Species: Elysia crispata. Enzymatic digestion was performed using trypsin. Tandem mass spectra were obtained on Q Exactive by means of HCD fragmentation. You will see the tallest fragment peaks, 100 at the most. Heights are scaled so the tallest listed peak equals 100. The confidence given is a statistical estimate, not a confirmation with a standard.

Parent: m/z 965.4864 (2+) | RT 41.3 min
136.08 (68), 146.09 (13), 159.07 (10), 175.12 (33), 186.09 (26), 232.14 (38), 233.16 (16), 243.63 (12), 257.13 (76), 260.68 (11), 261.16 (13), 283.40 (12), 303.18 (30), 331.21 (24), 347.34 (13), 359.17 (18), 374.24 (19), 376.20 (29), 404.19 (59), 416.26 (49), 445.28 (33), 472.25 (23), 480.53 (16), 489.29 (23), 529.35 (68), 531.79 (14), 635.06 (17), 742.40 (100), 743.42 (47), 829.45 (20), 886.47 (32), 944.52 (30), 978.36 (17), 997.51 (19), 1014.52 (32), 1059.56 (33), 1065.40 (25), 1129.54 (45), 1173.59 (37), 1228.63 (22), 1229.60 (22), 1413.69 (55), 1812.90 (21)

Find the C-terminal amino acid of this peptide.
That is lysine (K).

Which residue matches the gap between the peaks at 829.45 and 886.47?
The interval measures 57.02 and matches glycine (G), residue mass 57.02.

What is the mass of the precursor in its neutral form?
1928.958 Da, where the mass equals 2 times (m/z − 1.00728).

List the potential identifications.
AGQFIGQVDQGSPAEAGGLK (0.99)

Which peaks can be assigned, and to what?
- 742.40: y8
- 257.13: b3
- 404.19: b4
- 1413.69: y15
- 1129.54: y12
- 445.28: y5
- 1014.52: y11
- 886.47: y10
- 376.20: a4
- 186.09: internal AGG
- 1228.63: y13
- 829.45: y9
- 997.51: y11-NH3
- 374.24: y4

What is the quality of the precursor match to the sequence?
We calculate m/z 965.4869, so the error is -0.5 ppm.

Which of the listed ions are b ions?
b3 and b4.